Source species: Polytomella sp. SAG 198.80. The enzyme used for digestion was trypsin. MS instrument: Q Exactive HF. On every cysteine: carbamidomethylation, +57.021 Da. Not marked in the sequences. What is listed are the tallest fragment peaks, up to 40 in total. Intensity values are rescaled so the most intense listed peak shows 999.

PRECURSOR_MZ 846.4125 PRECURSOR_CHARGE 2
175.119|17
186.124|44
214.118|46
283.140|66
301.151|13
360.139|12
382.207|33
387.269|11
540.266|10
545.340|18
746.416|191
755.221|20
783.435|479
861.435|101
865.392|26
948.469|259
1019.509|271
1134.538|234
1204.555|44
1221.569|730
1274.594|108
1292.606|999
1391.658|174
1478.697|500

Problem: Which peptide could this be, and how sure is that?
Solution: {"NVSVASDASDSNSAVIR": "secure, 99%"}

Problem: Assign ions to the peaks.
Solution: y1 (175.119) | y3 (387.269) | y5 (545.340) | y7 (746.416) | y8 (861.435) | y9 (948.469) | y10 (1019.509) | y11 (1134.538) | y12 (1221.569) | y13 (1292.606) | y15 (1478.697) | b2 (214.118) | b3 (301.151) | y13-18 (1274.594) | b3-18 (283.140) | b4-18 (382.207) | a2 (186.124)